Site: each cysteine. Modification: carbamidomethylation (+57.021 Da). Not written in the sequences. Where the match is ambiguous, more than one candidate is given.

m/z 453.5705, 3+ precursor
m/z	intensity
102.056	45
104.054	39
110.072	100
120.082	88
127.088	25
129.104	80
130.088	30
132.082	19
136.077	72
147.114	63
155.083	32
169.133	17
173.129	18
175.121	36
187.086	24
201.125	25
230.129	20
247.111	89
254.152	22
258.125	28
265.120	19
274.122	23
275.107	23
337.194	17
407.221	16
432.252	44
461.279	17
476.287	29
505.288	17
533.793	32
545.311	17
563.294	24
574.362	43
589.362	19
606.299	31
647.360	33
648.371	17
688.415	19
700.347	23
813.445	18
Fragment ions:
102.056 a1
104.054 Imm-M
110.072 Imm-H
127.088 internal GP-CO
129.104 y1-H2O
130.088 y1-NH3
136.077 Imm-Y
147.114 y1
155.083 internal GP
254.152 internal GPV
265.120 a2
275.107 b2-H2O
337.194 y9+++
407.221 y7++
432.252 y4
505.288 y9++
533.793 y10++
563.294 y5
700.347 y6
813.445 y7
Interpretation: EYGPVLHMPTSK
Estimated probability: 0.99
Molecular formula: C61H95N15O18S
Precursor mass error: +14.4 ppm
Explained intensity: 55%
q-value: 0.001
Protein: Pleiotropic regulator 1 (PLRG1, O43660)
Protein positions: 51-62
Protein's organism: Homo sapiens
Neutral mass: 1357.690 Da

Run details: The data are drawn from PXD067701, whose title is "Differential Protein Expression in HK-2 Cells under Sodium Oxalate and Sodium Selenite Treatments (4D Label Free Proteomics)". Source organism: Homo sapiens. Experimental condition: strain: HK-2; material: cells. Digested with trypsin. The measurements used Q Exactive as the mass spectrometer and HCD for fragmentation.